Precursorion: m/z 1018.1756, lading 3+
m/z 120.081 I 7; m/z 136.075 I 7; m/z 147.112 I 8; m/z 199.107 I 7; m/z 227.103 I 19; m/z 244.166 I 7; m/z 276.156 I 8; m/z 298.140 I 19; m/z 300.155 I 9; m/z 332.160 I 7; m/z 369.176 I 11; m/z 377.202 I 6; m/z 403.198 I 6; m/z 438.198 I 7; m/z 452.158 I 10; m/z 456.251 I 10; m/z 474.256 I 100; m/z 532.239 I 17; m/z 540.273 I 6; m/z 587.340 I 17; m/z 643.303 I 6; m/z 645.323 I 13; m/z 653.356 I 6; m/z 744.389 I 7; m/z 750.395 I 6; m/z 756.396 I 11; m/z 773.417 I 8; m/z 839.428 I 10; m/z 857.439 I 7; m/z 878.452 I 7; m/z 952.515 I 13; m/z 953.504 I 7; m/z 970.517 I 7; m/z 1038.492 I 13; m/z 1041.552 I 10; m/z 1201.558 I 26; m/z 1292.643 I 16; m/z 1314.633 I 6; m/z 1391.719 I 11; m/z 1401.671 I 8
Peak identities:
147.11: y1 +K
276.16: y2 +E
377.20: y3 +T
474.26: y4 +P
587.34: y5 +L
750.40: y6 +Y
878.45: y7 +Q
1038.49: y8 +C(+57.02)
1201.56: y9 +Y
1314.63: y10 +L
1401.67: y11 +S
300.16: b3 +ADI
643.30: b7
756.40: b8 +L
857.44: b9 +T
970.52: b10 +I
1041.55: b11 +A
456.25: y4-18
839.43: b9-18
952.52: b10-18
953.50: b10-17
199.11: int(PT)
227.10: int(EP)
298.14: int(PEA)
369.18: int(PEAA)
452.16: int(YC(+57.02)Q)
136.08: imm. Y
Peptide call: ADIAGSQLTIALEPEAASLYC(+57.02)QYLPTEK
Chance of being right: 99%
Alternative assignments: nothing close
Backbone bonds with an ion: 17 of 27
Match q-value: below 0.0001
From protein: Heat shock 70 kDa protein (DPMN_116257, A0A9D4KMT0)
Location: 184-211
Precursor neutral mass: 3051.505 Da
Likely co-fragmented peptide: SPFAEIVYELNPDFVAPK, charge 2, m/z 1018.53; its peaks: y2 244.17, b3 332.16, b4 403.20, b5 532.24, b6 645.32, b7 744.39, y7 773.42, y11 1292.64, y12 1391.72

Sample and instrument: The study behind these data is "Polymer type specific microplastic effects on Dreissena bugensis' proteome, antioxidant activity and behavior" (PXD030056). Origin (species): Dreissena rostriformis bugensis. Sample conditions: material: digestive gland. The peptides result from digestion with trypsin. Instrument: Q Exactive HF-X.